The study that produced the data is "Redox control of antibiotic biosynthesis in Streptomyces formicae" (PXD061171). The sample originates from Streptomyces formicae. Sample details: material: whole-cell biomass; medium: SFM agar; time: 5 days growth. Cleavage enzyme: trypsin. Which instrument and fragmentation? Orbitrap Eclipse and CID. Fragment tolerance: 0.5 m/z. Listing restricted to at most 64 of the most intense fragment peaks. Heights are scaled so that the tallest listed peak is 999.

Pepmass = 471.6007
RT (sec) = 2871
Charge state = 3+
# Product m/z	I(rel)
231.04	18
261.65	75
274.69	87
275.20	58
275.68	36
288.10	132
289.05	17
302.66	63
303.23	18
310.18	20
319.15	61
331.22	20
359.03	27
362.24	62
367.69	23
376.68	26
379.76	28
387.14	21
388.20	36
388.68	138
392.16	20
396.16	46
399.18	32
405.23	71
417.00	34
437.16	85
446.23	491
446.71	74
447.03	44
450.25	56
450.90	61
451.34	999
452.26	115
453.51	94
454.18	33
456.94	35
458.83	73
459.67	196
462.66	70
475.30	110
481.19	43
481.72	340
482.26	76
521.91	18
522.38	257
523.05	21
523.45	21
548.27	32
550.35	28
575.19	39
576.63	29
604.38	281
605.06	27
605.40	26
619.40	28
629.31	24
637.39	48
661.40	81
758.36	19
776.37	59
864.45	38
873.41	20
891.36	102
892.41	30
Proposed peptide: (+304.21)-GLEGDDAK(+304.21) (prob. 0.99)
Elemental formula: C48[13C]14H103N11[15N]4O21
Precursor error: -0.1 ppm
Cleavages seen: 7 of 7
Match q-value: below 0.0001
Protein: Small ribosomal subunit protein bS16 (rpsP, A0A291QH74)
Protein's organism: Streptomyces formicae
Neutral mass: 1411.780 Da
Residues the ladder does not order: none
Ions assigned: 362.24: b1; 376.68: y4++; 388.68: b5++; 405.23: y5++; 437.16: b6-H2O++; 446.23: b6++; 451.34: y1; 452.26: y1 M+1; 475.30: b2; 481.72: b7++; 522.38: y2; 604.38: b3; 619.40: y3-H2O; 637.39: y3; 661.40: b4; 776.37: b5; 873.41: b6-H2O; 891.36: b6; 892.41: b6 M+1